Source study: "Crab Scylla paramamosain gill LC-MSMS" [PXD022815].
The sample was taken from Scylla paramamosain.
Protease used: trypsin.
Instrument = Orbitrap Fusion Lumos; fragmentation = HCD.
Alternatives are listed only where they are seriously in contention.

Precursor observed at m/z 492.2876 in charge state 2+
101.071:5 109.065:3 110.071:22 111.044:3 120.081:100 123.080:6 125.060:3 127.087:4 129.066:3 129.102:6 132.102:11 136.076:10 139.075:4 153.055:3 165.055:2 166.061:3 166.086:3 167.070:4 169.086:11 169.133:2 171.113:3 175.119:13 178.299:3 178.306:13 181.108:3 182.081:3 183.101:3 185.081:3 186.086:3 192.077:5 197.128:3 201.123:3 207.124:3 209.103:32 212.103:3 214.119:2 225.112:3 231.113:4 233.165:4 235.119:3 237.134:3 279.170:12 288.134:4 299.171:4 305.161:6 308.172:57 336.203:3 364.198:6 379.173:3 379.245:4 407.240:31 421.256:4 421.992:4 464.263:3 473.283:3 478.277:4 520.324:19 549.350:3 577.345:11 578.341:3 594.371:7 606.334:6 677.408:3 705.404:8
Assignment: AHVVLGQFL (confidence 99%)
Chemical formula: C47H74N12O11 | Monoisotopic mass: 982.5600 Da | Share of listed intensity explained: 64% | Bond coverage: 7 of 8 | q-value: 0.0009 | Source protein: Barrier-to-autointegration factor-like protein (O3P69_005647, A0AAW0U6K4) | Organism: Scylla paramamosain | Neutral mass: 982.561 Da | Order taken from the database: A1-H2
Explained peaks:
immonium Q: 101.071
immonium H: 110.071
immonium F: 120.081
y1+: 132.102
internal-LG: 171.113
a2+: 181.108
internal-GQ: 186.086
b2+: 209.103
internal-HV: 237.134
y2+: 279.170
internal-LGQ: 299.171
b3+: 308.172
internal-HVV: 336.203
a4+: 379.245
b4+: 407.240
b5+: 520.324
a6+: 549.350
b6+: 577.345
a7+: 677.408
b7+: 705.404